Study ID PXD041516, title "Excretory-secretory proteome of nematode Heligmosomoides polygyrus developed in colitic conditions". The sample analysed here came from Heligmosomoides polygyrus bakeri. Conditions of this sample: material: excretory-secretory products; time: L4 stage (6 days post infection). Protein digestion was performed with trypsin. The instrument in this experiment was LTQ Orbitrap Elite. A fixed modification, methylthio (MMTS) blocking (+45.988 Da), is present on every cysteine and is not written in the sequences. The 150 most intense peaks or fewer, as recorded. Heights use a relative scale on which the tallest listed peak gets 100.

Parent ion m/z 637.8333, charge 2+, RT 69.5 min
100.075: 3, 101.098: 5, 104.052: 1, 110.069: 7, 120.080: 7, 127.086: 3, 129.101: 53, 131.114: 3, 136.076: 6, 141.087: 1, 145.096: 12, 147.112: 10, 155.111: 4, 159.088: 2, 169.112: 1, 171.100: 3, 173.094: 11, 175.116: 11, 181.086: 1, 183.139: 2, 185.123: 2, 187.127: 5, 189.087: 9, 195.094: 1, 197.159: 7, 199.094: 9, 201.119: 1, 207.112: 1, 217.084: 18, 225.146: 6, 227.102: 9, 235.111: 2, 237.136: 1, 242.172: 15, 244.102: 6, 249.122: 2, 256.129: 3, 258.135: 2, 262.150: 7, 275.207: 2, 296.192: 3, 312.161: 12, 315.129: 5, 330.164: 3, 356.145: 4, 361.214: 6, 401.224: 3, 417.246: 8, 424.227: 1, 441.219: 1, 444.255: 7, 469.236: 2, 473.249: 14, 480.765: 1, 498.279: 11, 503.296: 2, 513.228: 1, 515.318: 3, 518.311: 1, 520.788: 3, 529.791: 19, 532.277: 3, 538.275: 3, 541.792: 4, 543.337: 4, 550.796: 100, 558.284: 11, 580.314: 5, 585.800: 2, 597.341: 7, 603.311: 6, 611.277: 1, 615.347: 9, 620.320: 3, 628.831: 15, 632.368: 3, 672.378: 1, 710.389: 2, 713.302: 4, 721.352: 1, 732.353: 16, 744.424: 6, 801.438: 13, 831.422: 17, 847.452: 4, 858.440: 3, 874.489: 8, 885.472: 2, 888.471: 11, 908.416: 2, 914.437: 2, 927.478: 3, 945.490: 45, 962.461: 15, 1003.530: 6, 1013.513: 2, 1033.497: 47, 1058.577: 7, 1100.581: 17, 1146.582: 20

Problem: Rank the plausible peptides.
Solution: DTIGSGFVHVSR
Match probability: 0.90

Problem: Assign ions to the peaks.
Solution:
- 175.12: y1
- 262.15: y2
- 361.21: y3
- 498.28: y4
- 597.34: y5
- 744.42: y6
- 801.44: y7
- 401.22: y7^2
- 888.47: y8
- 945.49: y9
- 473.25: y9^2
- 1058.58: y10
- 529.79: y10^2
- 580.31: y11^2
- 217.08: b2
- 330.16: b3
- 914.44: b9
- 1013.51: b10
- 927.48: y9-H2O
- 520.79: y10-H2O^2
- 312.16: b3-H2O
- 513.23: b6-H2O
- 189.09: a2
- 628.83: precursor-H2O^2
- 110.07: immonium H
- 120.08: immonium F

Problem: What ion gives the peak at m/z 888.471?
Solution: Identity of m/z 888.471: y8 - the last 8 residues (SGFVHVSR), charge 1+.

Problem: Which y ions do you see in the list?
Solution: y1, y2, y3, y4, y5, y6, y7, y8, y9, y10 and y11.

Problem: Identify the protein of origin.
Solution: FAS1 domain-containing protein (HPBE_LOCUS697, A0A183F3F4), residues 68 to 79.

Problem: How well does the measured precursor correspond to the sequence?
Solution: The calculated value is m/z 637.8280, and the resulting error is +8.3 ppm.